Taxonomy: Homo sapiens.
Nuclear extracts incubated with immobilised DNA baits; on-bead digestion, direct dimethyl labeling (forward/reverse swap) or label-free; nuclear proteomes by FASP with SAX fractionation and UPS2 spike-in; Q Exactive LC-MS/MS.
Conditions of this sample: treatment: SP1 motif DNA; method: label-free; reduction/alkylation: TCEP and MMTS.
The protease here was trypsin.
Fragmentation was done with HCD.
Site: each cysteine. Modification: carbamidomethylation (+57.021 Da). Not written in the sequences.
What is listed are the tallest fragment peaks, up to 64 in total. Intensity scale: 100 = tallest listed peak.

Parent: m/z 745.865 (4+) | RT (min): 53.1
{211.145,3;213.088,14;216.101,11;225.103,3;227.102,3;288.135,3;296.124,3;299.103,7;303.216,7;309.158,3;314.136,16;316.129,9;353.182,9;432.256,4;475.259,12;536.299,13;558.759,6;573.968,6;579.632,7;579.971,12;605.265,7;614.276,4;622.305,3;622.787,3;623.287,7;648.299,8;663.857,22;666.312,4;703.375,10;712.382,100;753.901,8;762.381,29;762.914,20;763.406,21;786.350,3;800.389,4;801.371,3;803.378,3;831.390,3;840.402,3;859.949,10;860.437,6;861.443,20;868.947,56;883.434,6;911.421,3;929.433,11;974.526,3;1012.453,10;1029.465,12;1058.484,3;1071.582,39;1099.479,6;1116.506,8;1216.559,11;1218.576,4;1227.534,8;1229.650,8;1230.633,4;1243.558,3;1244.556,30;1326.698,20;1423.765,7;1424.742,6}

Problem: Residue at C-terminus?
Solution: Arginine, written R.

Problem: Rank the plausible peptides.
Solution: {"WEETRTPESQPDTPPGTPLVSQDEKR": 0.99}

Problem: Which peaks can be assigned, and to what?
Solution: 712.382 y13++, 868.947 y16++, 1071.582 y9, 1244.556 b10, 762.381 y6, 663.857 y12++, 861.443 y7, 1326.698 y12, 762.914 y14++, 314.136 int PES, 213.088 int PD, 536.299 y9++, 579.971 y16+++ 13C, 475.259 y13+++, 1029.465 b8, 1216.559 a10, 859.949 y16-H2O++, 703.375 y13-H2O++, 1012.453 b8-NH3, 316.129 b2, 353.182 int TPPG, 753.901 y14-H2O++, 1227.534 b10-NH3, 1116.506 b9, 1229.650 y11, 303.216 y2, 579.632 y16+++, 1423.765 y13, 558.759 b9++, 1099.479 b9-NH3, 860.437 y16-NH3++, 432.256 y3, 614.276 b10-NH3++, 288.135 a2, 786.350 b6-NH3, 974.526 y8, 296.124 int PES-H2O, 803.378 b6, 211.145 int PL, 227.102 int PE, 622.787 b10++

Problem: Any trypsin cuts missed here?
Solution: n = 2; after R5 and K25.